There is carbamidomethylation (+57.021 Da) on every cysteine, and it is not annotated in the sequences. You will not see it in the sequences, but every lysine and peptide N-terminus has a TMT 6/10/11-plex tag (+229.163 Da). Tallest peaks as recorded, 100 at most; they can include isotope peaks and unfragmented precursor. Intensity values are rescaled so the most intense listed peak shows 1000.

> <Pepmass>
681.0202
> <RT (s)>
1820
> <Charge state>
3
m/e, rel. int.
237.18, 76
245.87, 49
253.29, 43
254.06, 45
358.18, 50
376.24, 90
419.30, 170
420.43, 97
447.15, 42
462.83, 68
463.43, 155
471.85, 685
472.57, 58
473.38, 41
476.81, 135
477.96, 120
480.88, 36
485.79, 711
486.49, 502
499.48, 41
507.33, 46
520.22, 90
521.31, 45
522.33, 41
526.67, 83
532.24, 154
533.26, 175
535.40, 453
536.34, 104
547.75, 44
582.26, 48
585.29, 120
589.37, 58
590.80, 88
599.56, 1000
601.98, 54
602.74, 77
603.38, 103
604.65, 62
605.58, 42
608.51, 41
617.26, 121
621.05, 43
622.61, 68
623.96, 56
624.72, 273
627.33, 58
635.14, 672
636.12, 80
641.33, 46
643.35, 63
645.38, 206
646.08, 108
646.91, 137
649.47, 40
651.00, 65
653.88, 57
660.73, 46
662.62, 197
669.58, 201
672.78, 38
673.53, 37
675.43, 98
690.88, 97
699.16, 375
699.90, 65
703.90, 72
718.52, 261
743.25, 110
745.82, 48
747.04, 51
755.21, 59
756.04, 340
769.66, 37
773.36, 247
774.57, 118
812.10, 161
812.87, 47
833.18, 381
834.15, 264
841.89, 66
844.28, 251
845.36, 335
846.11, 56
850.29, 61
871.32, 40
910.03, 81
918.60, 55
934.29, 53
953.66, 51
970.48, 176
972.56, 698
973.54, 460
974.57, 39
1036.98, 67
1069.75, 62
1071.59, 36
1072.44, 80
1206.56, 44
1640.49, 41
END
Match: QACEDHVQAQILPFR
Reliability: 0.99
Modified residues: only the fixed ones
Molecular formula: C86[13C]4H142N25[15N]O26S
Calculated monoisotopic mass: 2040.0414 Da
Cleavages seen: 11 of 14
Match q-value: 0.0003
Organism: Homo sapiens
Neutral mass: 2040.039 Da
Stretches of unproven order: A2-C3, P13-R15
Peak identities: 358.18 b1; 419.30 y3; 485.79 b6++; 526.67 b7-H2O++ or b7-NH3++; 532.24 y4; 535.40 b7++; 589.37 b3; 599.56 b8++; 635.14 b9++; 645.38 y5; 662.62 y11++; 675.43 parent-H2O+++; 699.16 b10++; 718.52 b4 or y12-NH3++; 773.36 y6; 812.10 b12++; 833.18 b5; 834.15 b5 isotope; 844.28 y7; 970.48 b6; 972.56 y8; 973.54 y8 isotope; 1071.59 y9

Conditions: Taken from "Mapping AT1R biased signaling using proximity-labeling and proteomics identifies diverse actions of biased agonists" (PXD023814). Species: Homo sapiens. Experimental condition: material: cells (streptavidin-enriched proximity-labeled proteins); genotype: doxycycline-inducible AT1R-APEX overexpression; extract: biotin-streptavidin enrichment; method: TMT multiplexed labeling, Orbitrap. Proteolysis was carried out with trypsin. MS2 fragmentation method: CID. Low-resolution MS/MS; allow 0.5 m/z on fragment masses.